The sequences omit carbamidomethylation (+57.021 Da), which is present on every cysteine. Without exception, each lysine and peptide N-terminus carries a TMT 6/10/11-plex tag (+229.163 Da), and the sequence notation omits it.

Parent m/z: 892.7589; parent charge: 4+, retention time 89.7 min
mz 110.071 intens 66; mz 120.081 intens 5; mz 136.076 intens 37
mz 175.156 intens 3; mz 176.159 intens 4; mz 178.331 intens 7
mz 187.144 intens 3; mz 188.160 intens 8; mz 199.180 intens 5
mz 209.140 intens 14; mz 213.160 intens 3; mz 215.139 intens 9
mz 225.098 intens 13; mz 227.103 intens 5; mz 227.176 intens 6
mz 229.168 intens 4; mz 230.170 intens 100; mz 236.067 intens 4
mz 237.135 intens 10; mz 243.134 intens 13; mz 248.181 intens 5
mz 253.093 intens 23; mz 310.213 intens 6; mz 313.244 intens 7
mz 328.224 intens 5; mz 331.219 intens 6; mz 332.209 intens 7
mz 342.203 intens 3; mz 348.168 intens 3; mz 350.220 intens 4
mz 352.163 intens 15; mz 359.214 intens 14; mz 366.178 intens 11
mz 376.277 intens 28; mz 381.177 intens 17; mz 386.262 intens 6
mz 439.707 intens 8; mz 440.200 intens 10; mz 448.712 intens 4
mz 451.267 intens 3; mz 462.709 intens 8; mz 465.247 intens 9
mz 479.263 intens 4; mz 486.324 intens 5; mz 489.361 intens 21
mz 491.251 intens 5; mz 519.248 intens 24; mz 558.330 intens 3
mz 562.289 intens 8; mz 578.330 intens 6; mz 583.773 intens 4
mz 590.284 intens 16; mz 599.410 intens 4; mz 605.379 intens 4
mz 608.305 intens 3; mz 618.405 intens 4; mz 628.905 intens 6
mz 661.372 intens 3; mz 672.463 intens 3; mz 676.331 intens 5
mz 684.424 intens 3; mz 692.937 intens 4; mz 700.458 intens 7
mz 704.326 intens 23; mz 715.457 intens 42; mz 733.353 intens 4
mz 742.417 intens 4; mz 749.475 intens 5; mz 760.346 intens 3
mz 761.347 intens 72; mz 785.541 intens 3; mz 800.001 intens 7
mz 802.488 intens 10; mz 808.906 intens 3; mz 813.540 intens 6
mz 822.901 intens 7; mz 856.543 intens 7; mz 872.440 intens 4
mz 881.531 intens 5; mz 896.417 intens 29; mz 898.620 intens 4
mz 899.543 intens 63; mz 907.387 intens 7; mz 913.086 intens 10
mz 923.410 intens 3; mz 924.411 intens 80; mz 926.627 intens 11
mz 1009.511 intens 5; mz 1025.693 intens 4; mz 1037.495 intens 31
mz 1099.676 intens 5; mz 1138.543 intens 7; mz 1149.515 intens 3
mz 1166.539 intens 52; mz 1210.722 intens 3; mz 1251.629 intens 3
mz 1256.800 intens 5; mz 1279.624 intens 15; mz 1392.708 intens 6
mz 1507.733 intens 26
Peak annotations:
376.277  y1
489.361  y2
618.405  y3
715.457  y4
802.488  y5
899.543  y6
1256.800  y7
628.905  y7 2+
692.937  y8 2+
749.475  y9 2+
800.001  y10 2+
856.543  y11 2+
913.086  y12 2+
359.214  b1
519.248  b2
590.284  b3
704.326  b4
761.347  b5
924.411  b6
1037.495  b7
1166.539  b8
1279.624  b9
1392.708  b10
1507.733  b11
822.901  b12 2+
872.440  b13 2+
881.531  y6-H2O
684.424  y8-NH3 2+
907.387  b6-NH3
1149.515  b8-NH3
331.219  a1
491.251  a2
562.289  a3
676.331  a4
733.353  a5
896.417  a6
1138.543  a8
1251.629  a9
187.144  LT-CO internal
199.180  LL-CO internal
209.140  HV-CO internal
213.160  VL internal
215.139  LT internal
225.098  DH-CO internal
227.103  PE internal
227.176  LL internal
237.135  HV internal
243.134  LE internal
253.093  DH internal
310.213  LLT-H2O internal
328.224  LLT internal
342.203  LLD internal
350.220  HVL internal
352.163  DHV internal
366.178  LDH internal
465.247  LDHV internal
479.263  LLDH internal
486.324  QK internal
599.410  LQK internal
700.458  TLQK internal
110.071  Imm-H
136.076  Imm-Y
230.170  intact tag
Candidate: ECANGYLELLDHVLLTLQKPSPELK
How sure: almost certain
Alternative assignments: none close
Modified residues: only the fixed ones
Formula: C153[13C]12H270N35[15N]3O46S
Theoretical neutral mass: 3566.9991 Da
Mass error: +2.1 ppm
Matched intensity: 84%
Backbone bonds with an ion: 24 of 24
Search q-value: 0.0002

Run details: Origin (species): Homo sapiens. The study screens proteins in lower extremity arteries from patients with type 2 diabetes and from non-diabetic controls to find therapeutic targets for diabetic vascular complications. Three diabetic and three control artery samples, obtained at amputation, were labelled with a 6-plex TMT and measured together in repeated injections. Sample conditions: material: lower extremity artery. Enzyme: trypsin. Tandem mass spectra were obtained on TripleTOF 5600 by means of HCD fragmentation.